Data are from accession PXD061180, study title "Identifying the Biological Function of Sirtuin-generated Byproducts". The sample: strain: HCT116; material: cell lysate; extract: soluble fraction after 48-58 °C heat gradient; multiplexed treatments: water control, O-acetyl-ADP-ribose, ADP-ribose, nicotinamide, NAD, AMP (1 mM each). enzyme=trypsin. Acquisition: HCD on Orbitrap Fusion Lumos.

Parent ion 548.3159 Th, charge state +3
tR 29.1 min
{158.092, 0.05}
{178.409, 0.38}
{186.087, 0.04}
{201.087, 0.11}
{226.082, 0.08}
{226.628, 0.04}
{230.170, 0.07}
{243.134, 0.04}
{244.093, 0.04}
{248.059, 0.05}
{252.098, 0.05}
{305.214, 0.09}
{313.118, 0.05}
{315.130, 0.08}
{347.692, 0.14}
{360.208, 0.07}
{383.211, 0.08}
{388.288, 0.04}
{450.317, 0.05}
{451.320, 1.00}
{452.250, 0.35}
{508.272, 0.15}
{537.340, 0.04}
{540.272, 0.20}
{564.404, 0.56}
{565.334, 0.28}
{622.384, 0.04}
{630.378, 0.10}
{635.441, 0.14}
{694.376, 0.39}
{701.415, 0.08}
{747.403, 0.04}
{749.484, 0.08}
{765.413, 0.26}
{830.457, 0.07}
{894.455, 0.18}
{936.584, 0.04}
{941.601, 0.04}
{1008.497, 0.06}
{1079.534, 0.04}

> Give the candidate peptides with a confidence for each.
(tmtpro)-M(ox)LEAENALK(tmtpro)
P(correct): 99%
Could also be: -

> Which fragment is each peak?
* 451.320 = y(1)
* 564.404 = y(2)
* 694.376 = b(3)
* 452.250 = b(1)
* 565.334 = b(2)
* 765.413 = b(4)
* 894.455 = b(5)
* 635.441 = y(3)
* 201.087 = int. EA
* 630.378 = b(3)-CH4SO
* 305.214 = intact tag
* 749.484 = y(4)
* 701.415 = b(4)-CH4SO
* 226.082 = int. EN-H2O
* 315.130 = int. AEN
* 360.208 = y(7) 3+
* 830.457 = b(5)-CH4SO
* 1008.497 = b(6)
* 158.092 = int. NA-CO
* 537.340 = a(2)
* 244.093 = int. EN
* 1079.534 = b(7)
* 186.087 = int. NA
* 243.134 = int. LE
* 747.403 = b(4)-H2O